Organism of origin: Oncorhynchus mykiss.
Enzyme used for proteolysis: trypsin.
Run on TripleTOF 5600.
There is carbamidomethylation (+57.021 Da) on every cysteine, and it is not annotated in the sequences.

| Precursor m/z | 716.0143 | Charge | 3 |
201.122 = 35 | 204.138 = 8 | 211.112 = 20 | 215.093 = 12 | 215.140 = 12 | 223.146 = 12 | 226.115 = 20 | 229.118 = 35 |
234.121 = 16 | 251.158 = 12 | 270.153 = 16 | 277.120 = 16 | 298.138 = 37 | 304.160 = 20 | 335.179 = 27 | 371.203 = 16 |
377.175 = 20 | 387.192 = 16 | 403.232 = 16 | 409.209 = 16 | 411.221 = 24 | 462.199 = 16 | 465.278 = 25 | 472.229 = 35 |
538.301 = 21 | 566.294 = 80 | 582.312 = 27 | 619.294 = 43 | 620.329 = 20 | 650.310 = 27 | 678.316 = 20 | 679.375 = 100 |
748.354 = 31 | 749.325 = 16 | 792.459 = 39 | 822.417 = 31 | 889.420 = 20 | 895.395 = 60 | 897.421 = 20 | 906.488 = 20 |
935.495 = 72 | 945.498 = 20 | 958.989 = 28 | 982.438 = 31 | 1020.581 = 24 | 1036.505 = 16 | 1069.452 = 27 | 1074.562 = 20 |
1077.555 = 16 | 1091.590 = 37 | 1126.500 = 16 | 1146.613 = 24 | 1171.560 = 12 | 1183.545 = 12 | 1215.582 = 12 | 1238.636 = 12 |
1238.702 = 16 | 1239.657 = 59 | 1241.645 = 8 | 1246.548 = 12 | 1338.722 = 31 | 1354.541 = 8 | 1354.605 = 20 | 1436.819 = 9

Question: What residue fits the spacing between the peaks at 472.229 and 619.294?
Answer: A difference of 147.065 is observed; it matches phenylalanine (F), residue mass 147.068.

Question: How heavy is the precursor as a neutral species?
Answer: With 1.00728 as the proton mass, (m/z − 1.00728) × 3 = 2145.021 Da.

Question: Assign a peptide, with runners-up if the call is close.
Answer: {"(ac)-ATTLHLIGGGGGSSFEFHGMK": "near certain"}

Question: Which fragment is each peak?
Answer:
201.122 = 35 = unassigned | 204.138 = 8 = unassigned | 211.112 = 20 = unassigned | 215.093 = 12 = unassigned | 215.140 = 12 = unassigned | 223.146 = 12 = unassigned | 226.115 = 20 = unassigned | 229.118 = 35 = unassigned |
234.121 = 16 = unassigned | 251.158 = 12 = unassigned | 270.153 = 16 = unassigned | 277.120 = 16 = unassigned | 298.138 = 37 = b3-H2O | 304.160 = 20 = unassigned | 335.179 = 27 = y3 | 371.203 = 16 = unassigned |
377.175 = 20 = unassigned | 387.192 = 16 = unassigned | 403.232 = 16 = unassigned | 409.209 = 16 = unassigned | 411.221 = 24 = b4-H2O | 462.199 = 16 = unassigned | 465.278 = 25 = internal TLHL | 472.229 = 35 = y4 |
538.301 = 21 = unassigned | 566.294 = 80 = b5 | 582.312 = 27 = unassigned | 619.294 = 43 = y5 | 620.329 = 20 = unassigned | 650.310 = 27 = unassigned | 678.316 = 20 = unassigned | 679.375 = 100 = b6 |
748.354 = 31 = y6 | 749.325 = 16 = unassigned | 792.459 = 39 = b7 | 822.417 = 31 = unassigned | 889.420 = 20 = unassigned | 895.395 = 60 = unassigned | 897.421 = 20 = b18-H2O++ | 906.488 = 20 = b9 |
935.495 = 72 = unassigned | 945.498 = 20 = b10-H2O | 958.989 = 28 = unassigned | 982.438 = 31 = y8 | 1020.581 = 24 = unassigned | 1036.505 = 16 = unassigned | 1069.452 = 27 = unassigned | 1074.562 = 20 = unassigned |
1077.555 = 16 = b12 | 1091.590 = 37 = unassigned | 1126.500 = 16 = y10 | 1146.613 = 24 = unassigned | 1171.560 = 12 = unassigned | 1183.545 = 12 = unassigned | 1215.582 = 12 = unassigned | 1238.636 = 12 = unassigned |
1238.702 = 16 = unassigned | 1239.657 = 59 = unassigned | 1241.645 = 8 = unassigned | 1246.548 = 12 = unassigned | 1338.722 = 31 = unassigned | 1354.541 = 8 = unassigned | 1354.605 = 20 = y14 | 1436.819 = 9 = unassigned

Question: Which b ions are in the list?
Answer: b5, b6, b7, b9 and b12.

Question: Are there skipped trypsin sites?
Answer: It has none.